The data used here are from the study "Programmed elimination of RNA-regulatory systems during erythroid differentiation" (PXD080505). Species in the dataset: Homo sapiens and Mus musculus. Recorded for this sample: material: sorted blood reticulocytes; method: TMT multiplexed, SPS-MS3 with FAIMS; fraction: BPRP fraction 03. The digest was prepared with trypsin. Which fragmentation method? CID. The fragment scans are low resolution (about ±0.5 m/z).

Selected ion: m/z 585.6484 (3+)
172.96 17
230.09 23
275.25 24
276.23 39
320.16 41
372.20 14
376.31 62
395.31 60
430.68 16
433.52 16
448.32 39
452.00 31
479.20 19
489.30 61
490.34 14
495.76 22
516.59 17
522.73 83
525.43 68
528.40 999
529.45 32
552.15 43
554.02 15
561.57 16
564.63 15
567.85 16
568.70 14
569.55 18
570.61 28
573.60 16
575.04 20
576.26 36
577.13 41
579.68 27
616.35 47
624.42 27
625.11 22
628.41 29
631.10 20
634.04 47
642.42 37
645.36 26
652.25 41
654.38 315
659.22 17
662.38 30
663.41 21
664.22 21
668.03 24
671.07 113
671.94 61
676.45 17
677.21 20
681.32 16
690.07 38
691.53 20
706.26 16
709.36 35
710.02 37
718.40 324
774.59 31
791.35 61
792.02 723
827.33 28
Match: TAFQEEFIHYLK(+229.16) [0.99]
Chemical formula: C81[13C]4H124N17[15N]O22; Calculated mass: 1753.9242 Da; Intensity explained: 65%; Protein: Non-SMC condensin I complex, subunit G (Ncapg, E9PWG6); Observed mass: 1753.923 Da; Residues the ladder does not order: T1-A2, F7-Y10
Assignments: 320.16 (b3); 376.31 (y1); 448.32 (b4); 489.30 (y2); 490.34 (y2 iso1); 522.73 (y10-NH3 3+ or y10-H2O 3+); 525.43 (y6 2+); 528.40 (y10 3+); 577.13 (b5); 654.38 (y8 2+); 718.40 (y9 2+); 792.02 (y10 2+)